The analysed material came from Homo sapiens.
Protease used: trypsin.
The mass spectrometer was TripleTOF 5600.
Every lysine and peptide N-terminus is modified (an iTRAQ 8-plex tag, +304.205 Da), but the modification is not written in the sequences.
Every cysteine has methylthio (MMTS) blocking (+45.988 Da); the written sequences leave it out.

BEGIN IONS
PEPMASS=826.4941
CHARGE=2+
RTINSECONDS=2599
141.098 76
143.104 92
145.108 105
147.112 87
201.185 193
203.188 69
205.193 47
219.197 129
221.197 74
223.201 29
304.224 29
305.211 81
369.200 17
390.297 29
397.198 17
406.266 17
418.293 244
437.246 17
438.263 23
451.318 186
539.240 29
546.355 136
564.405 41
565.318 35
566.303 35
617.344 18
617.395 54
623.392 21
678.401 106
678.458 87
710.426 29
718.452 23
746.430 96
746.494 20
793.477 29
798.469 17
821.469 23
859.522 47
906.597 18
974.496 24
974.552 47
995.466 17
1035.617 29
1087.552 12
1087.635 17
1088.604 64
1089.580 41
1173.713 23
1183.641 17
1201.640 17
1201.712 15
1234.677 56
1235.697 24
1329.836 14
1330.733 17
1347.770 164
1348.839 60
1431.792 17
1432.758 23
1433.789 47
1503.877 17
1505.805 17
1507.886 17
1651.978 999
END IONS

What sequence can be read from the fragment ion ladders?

The neutral mass of the precursor (m/z 826.4941, 2+) is 1650.974 Da.

y series from the C-terminal end, starting value H2O + H+ (19.018):
y1 451.318: +432.300 = K(+304.21)
y2 564.405: +113.087 = L/I
y3 678.458: +114.053 = N
y4 793.477: +115.019 = D
y6 1035.617: +242.140 = perhaps E + L/I (order unknown)
Difference between MH+ and the last y ion: 616.36 = a gap (residues unknown)

Reading the b ions from the N-terminus, with a proton (1.007) as the start:
b1 418.293: +417.286 = L/I with the terminal +304.21
b2 546.355: +128.062 = Q
b3 617.395: +71.040 = A
b4 746.430: +129.035 = E
b5 859.522: +113.092 = L/I
b6 974.552: +115.030 = D
b7 1088.604: +114.052 = N
Beyond the last b ion, up to the whole peptide (MH+, less water): 545.37 = perhaps K(+304.21) + L/I (order unknown)

The peptide assignment is LQAEIDNIK, for which the calculated mass is 1650.977 Da. Telling L from I takes more than these masses.

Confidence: secure
Peak labels: {"y1 +K": 451.318, "y2 +I": 564.405, "y3 +N": 678.458, "y4 +D": 793.477, "y6 +EI": 1035.617, "y8 +QA": 1234.677, "b1 +L": 418.293, "b2 +Q": 546.355, "b3 +A": 617.395, "b4 +E": 746.430, "b5 +I": 859.522, "b6 +D": 974.552, "b7 +N": 1088.604, "b8-H2O": 1183.641, "a1": 390.297, "whole tag": 305.211}